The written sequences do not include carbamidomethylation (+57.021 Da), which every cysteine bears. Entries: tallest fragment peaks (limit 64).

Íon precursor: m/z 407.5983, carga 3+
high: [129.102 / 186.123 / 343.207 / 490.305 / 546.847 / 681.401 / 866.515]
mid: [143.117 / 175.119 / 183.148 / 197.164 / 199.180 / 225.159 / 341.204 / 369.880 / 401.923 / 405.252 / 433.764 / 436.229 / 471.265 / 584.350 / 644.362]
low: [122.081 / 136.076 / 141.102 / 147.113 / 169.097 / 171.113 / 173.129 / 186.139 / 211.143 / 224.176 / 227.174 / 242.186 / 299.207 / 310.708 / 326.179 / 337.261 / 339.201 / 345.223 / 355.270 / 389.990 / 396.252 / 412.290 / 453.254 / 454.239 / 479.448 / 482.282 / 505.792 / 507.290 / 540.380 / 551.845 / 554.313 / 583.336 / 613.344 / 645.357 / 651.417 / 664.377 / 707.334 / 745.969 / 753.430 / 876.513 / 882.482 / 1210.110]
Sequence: KLIGKPLQPAR
Chance of being right: 0.99
Modifications: none | Precursor mass error: -2.8 ppm | Matched intensity: 72% | Cleavages seen: 9 of 10 | Observed mass: 1219.773 Da | Residues the ladder does not order: P9-A10
Annotated peaks:
ion	m/z
y6	681.401
GK internal	186.123
y3	343.207
y9 2+	490.305
y10 2+	546.847
y8	866.515
y4	471.265
y6 2+	341.204
precursor-NH3 3+	401.923
LI-CO internal	199.180
y5	584.350
y1	175.119
y8 2+	433.764
y7 2+	405.252
b2-NH3	225.159
IG-CO internal	143.117
PL-CO internal	183.148
b4	412.290
PL internal	211.143
y6-NH3	664.377
IGK internal	299.207
y4-NH3	454.239
b5	540.380
PLQ internal	339.201
b2-H2O	224.176
IG internal	171.113
y4-H2O	453.254
PA internal	169.097
b2	242.186
b6-NH3 2+	310.708
y3-NH3	326.179
LI internal	227.174
b3	355.270
b3-H2O	337.261
PLQPA internal	507.290
PA-CO internal	141.102

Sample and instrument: Sampled organism(s): Homo sapiens. enzyme=trypsin. The method of fragmentation was HCD.